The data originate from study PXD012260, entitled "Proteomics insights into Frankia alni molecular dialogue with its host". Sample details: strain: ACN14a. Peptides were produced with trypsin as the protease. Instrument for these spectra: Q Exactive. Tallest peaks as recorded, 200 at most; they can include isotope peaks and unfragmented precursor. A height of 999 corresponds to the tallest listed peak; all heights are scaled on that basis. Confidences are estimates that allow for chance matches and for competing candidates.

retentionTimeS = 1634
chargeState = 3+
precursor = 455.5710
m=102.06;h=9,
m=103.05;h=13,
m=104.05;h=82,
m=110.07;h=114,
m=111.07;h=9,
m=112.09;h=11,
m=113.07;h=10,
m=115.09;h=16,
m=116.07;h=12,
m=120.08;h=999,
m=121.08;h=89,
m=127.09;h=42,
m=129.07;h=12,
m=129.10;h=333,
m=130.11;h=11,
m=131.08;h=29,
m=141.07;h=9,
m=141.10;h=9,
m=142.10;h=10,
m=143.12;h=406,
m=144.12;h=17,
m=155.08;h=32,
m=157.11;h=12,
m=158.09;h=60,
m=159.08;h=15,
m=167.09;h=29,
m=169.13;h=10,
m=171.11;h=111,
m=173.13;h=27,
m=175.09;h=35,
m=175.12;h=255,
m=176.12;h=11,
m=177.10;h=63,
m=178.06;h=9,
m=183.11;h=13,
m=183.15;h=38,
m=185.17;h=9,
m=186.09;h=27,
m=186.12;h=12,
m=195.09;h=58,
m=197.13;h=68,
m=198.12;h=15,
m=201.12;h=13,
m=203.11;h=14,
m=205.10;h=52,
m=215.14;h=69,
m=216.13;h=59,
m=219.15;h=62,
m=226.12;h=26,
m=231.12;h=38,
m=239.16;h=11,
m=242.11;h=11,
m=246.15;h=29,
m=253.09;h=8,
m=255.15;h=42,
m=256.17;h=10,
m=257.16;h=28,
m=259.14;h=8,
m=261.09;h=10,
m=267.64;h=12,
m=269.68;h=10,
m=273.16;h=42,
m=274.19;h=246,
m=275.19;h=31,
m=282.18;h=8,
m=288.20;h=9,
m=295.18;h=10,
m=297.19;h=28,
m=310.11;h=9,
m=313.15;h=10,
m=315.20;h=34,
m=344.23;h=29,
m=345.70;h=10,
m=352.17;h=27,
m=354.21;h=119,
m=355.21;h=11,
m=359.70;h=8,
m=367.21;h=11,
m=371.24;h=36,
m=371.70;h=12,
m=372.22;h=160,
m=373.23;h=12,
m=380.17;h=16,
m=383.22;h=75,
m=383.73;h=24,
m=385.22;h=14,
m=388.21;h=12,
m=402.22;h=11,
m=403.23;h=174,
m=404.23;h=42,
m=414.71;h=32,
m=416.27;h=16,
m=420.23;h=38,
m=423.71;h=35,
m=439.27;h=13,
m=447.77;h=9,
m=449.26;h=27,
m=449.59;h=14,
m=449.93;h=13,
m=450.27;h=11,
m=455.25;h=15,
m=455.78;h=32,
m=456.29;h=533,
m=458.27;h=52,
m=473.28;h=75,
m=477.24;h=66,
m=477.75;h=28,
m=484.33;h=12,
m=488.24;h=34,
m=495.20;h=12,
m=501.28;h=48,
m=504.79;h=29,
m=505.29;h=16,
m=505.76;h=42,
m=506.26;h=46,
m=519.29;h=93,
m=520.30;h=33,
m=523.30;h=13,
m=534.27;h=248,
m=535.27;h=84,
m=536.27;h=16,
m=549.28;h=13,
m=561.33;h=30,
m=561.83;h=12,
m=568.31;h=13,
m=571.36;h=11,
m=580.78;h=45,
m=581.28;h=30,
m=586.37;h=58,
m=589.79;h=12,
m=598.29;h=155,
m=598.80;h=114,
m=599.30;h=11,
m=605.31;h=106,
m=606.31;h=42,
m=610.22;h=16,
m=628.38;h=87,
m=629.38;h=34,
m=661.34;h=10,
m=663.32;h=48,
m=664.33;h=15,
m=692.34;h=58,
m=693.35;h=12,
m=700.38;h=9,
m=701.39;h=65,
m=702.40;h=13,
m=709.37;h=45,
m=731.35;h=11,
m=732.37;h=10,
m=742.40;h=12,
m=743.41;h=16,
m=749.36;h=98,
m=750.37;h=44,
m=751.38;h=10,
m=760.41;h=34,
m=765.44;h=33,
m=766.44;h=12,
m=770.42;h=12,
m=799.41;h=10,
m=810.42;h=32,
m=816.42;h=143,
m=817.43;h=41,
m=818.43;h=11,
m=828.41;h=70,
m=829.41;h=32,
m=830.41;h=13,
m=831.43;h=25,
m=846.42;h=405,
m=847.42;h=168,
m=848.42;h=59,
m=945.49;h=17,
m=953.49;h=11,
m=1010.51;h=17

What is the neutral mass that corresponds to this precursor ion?
Multiplying (m/z − 1.00728) by 3 gives a neutral mass of 1363.691 Da.

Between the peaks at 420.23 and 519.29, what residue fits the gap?
A residue mass of 99.07, that of valine (V), matches the observed gap of 99.06.

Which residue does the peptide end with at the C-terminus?
R, that is, arginine.

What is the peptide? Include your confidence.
{"FGSKVPGSAMEVR": 0.99}

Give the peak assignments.
175.12 y1 | 274.19 y2 | 403.23 y3 | 534.27 y4 | 267.64 y4++ | 605.31 y5 | 692.34 y6 | 749.36 y7 | 846.42 y8 | 423.71 y8++ | 945.49 y9 | 205.10 b2 | 420.23 b4 | 519.29 b5 | 760.41 b8 | 831.43 b9 | 157.11 y1-H2O | 158.09 y1-NH3 | 257.16 y2-NH3 | 385.22 y3-H2O | 731.35 y7-H2O | 828.41 y8-H2O | 414.71 y8-H2O++ | 402.22 b4-H2O | 501.28 b5-H2O | 742.40 b8-H2O | 371.70 b8-H2O++ | 177.10 a2 | 127.09 int PG-CO | 131.08 int SA-CO | 141.07 int SA-H2O | 155.08 int PG | 159.08 int SA | 169.13 int VP-CO | 197.13 int VP | 198.12 int SK-H2O | 216.13 int SK | 242.11 int PGS | 255.15 int GSK-H2O | 261.09 int ME | 273.16 int GSK | 297.19 int SKV-H2O | 313.15 int PGSA | 315.20 int SKV | 372.22 int GSKV | 102.06 imm E | 104.05 imm M | 112.09 imm R-NH3 | 120.08 imm F | 121.08 imm F isotope | 176.12 y1 isotope | 275.19 y2 isotope | 373.23 int GSKV isotope | 404.23 y3 isotope | 520.30 b5 isotope | 535.27 y4 isotope | 606.31 y5 isotope | 693.35 y6 isotope | 750.37 y7 isotope | 751.38 y7 2nd isotope | 829.41 y8-H2O isotope | 830.41 y8-H2O 2nd isotope | 847.42 y8 isotope | 848.42 y8 2nd isotope

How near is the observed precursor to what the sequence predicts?
By calculation the m/z is 455.5712, which means an error of -0.5 ppm.

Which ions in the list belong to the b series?
b2, b4, b5, b8 and b9.